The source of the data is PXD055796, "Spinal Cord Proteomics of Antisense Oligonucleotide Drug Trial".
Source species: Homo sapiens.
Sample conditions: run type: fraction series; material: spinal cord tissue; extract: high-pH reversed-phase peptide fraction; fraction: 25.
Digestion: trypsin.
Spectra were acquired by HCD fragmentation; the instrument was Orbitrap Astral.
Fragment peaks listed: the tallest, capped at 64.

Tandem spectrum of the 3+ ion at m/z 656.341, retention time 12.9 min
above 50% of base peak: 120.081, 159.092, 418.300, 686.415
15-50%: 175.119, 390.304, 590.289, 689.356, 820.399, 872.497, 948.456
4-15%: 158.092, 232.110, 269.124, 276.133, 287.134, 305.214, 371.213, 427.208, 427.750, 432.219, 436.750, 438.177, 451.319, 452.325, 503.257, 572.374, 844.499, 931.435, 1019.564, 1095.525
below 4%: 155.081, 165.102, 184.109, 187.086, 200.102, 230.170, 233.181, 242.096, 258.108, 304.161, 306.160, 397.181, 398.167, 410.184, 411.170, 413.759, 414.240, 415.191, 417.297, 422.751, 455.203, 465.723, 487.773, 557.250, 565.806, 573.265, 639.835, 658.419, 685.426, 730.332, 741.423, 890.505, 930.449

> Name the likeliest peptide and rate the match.
(+304.21)-IPGNWFQMVSAQER
Chance of being right: 99%

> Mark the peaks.
mz,ion
120.081,immonium F
155.081,internal PG
158.092,y1-NH3
159.092,immonium W
175.119,y1
200.102,internal AQ
258.108,internal QE
269.124,internal PGN
276.133,internal FQ
287.134,y2-NH3
304.161,y2
305.214,intact tag
390.304,a1
415.191,y3-NH3
418.300,b1
432.219,y3
455.203,internal PGNW
465.723,y8-H2O++
503.257,y4
572.374,b3
573.265,y5-NH3
590.289,y5
658.419,a4
686.415,b4
689.356,y6
730.332,internal PGNWFQ
820.399,y7
844.499,a5
872.497,b5
930.449,y8-H2O
931.435,y8-NH3
948.456,y8
1019.564,b6
1095.525,y9

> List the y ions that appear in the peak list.
y1, y2, y3, y4, y5, y6, y7, y8 and y9.

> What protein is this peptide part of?
Filamin-C (FLNC, Q14315), residues 2160 to 2173.

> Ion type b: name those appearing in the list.
b1, b3, b4, b5 and b6.

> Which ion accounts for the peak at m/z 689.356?
That's y6 at m/z 689.356, in other words the last 6 residues (VSAQER), charge 1+.